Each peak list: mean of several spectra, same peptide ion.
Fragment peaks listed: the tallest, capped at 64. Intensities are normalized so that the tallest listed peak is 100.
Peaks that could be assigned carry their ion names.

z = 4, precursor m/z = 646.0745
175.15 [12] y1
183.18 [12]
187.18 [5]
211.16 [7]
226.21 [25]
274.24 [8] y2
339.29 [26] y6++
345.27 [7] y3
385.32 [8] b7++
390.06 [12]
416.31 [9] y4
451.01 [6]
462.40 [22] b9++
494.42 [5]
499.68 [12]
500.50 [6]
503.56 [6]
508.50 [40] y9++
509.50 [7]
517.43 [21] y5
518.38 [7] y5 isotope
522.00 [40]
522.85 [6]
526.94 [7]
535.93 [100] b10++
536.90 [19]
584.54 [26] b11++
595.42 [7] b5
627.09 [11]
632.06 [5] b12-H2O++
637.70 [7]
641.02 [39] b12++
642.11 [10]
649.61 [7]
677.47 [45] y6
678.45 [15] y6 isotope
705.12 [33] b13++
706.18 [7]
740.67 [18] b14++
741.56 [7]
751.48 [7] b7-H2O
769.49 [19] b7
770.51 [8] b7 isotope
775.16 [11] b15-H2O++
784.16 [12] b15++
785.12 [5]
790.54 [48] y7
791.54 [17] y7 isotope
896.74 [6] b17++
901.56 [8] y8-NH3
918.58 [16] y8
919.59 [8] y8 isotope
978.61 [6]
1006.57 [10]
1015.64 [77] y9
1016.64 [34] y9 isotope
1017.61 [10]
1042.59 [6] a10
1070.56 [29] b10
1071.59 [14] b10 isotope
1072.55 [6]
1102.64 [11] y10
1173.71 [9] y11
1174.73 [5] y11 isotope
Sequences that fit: {"M(+15.99)RPGHSSPGFPLQASPQLC(+57.02)TAAVR": "99%"}
Modified residues: oxidation on M1 and carbamidomethylation on C19 | Calculated mass: 2580.2689 Da | Intensity explained: 75% | Cleavages seen: 17 of 23 | Residues the ladder does not order: M1-H5, P8-G9

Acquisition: The sample material stems from Zea mays. The data were collected using HCD fragmentation. Fragments were measured at unit resolution, so match them within 0.5 m/z.